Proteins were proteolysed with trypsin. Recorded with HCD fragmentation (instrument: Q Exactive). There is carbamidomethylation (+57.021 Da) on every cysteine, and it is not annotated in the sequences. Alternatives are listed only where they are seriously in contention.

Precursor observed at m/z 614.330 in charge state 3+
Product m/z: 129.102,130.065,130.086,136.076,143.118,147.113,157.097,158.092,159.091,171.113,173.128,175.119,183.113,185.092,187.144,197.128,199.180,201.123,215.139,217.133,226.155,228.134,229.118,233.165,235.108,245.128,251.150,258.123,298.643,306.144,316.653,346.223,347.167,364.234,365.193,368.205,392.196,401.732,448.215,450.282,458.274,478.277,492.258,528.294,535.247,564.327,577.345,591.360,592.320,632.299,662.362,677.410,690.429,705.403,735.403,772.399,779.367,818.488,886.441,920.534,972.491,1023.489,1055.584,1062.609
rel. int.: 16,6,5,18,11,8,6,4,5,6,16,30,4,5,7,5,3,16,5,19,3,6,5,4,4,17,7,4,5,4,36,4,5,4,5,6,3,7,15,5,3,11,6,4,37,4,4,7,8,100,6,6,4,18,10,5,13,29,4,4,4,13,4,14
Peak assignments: y1 +R at 175.119, y3 +GD at 347.167, y4 +T at 448.215, y5 +S at 535.247, y6 +P at 632.299, y6^2+ at 316.653, y7 +F at 779.367, y9 +PF at 1023.489, b3 +GAV at 228.134, b7 at 592.320, b8 +L at 705.403, b9 +L at 818.488, b10^2+ +P at 458.274, b11 +F at 1062.609, y1-17 at 158.092, a7 at 564.327, a8 at 677.410, internal VG-28 at 129.102, internal AV-28 at 143.118, internal VG at 157.097, internal AV at 171.113, internal PS at 185.092, internal PF-28 at 217.133, internal PF at 245.128, internal IH at 251.150, internal IHL at 364.234, internal GGIH at 365.193, internal PFF at 392.196
Call: GAVGGIHLLPFFPSTGDR [near certain, 99%]
PTMs: none
Elemental formula: C85H129N23O23
Monoisotopic mass: 1839.9632 Da
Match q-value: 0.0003
Residues whose order the peaks leave open: G1-V3, G4-H7, G16-D17